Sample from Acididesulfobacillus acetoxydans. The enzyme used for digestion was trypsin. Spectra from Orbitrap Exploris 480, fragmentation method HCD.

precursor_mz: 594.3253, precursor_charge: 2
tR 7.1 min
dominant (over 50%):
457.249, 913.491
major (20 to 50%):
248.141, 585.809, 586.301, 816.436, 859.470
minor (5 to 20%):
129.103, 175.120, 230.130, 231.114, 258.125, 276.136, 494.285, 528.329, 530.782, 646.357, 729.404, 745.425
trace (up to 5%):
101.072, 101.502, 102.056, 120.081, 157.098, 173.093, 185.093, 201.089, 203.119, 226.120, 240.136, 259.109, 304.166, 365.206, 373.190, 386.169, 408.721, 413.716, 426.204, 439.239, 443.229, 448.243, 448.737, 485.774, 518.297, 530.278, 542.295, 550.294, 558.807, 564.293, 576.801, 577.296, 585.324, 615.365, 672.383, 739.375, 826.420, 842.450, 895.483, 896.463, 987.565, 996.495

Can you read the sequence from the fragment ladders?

Precursor m/z 594.3253, charge 2+, neutral mass 1186.636 Da.

Reading the y ions from the C-terminus, with water plus a proton (19.018) as the start:
y1 175.120: +156.102 = R
y2 304.166: +129.046 = E
y4 518.297: +214.131 = a gap that may be L/I + T (this step gives no order)
y5 646.357: +128.060 = Q
y6 745.425: +99.068 = V
y7 859.470: +114.045 = N
y8 987.565: +128.095 = K
Gap between the last y ion and the whole peptide (MH+): 200.08 = a gap that may be A + E, or C + P (this step gives no order)

In the b series, reading runs from the N-terminus and begins at a proton (1.007):
b2 201.089: +200.082 = a gap that may be A + E, or C + P (this step gives no order)
b4 443.229: +242.140 = a gap that may be E + L/I, or K + N (this step gives no order)
b5 542.295: +99.066 = V

Sequence with mass gaps: (200.082 Da)KNVQ(214.131 Da)ER.

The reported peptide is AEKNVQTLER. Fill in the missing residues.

AE weighs 200.080, for the gap of 200.082.
TL weighs 214.132, for the gap of 214.131.
Peptide mass: 1186.631 Da (calculated).

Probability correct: 99%
Annotation: 101.072: immonium Q, 102.056: immonium E, 173.093: a2, 175.120: y1, 201.089: b2, 304.166: y2, 426.204: b4-NH3, 443.229: b4, 485.774: y8-NH3²⁺, 494.285: y8²⁺, 518.297: y4, 542.295: b5, 550.294: y9-NH3²⁺, 558.807: y9²⁺, 585.324: precursor-H2O²⁺, 585.809: precursor-NH3²⁺, 646.357: y5, 745.425: y6, 842.450: y7-NH3, 859.470: y7, 987.565: y8
Likely co-fragmented peptide: QFPSGGSPQKR/2 at m/z 594.81, with 276.136: b2, 373.190: b3, 528.329: y4, 615.365: y5, 672.383: y6, 729.404: y7, 816.436: y8, 913.491: y9